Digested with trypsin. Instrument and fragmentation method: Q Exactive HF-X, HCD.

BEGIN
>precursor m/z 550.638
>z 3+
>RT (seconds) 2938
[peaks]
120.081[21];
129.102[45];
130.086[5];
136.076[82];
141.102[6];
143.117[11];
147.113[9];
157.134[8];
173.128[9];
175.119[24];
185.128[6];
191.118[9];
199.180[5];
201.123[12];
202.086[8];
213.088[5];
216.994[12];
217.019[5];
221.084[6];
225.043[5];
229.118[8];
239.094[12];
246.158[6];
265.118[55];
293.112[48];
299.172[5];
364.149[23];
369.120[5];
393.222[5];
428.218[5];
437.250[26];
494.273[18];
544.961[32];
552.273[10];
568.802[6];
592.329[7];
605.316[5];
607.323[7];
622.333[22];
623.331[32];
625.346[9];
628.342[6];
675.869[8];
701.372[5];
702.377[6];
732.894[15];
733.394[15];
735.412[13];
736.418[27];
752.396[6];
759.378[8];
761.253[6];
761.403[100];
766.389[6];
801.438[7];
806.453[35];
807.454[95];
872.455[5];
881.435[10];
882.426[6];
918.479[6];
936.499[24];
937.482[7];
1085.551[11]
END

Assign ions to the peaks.
175.12: y1, 437.25: y3, 552.27: y4, 568.80: y9++, 625.35: y10++, 675.87: y11++, 732.89: y12++, 761.40: y13++, 872.46: b8, 607.32: b11++, 752.40: y13-H2O++, 428.22: b8-NH3++, 544.96: parent-NH3+++, 136.08: Y immonium, 733.39: y12++ 13C

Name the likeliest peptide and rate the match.
KGNTLSRDLIDYVR, confident
Likely interfering peptide: YEALQTFAR (2+), giving 293.11: b2, 364.15: b3, 393.22: y3, 494.27: y4, 622.33: y5, 735.41: y6, 806.45: y7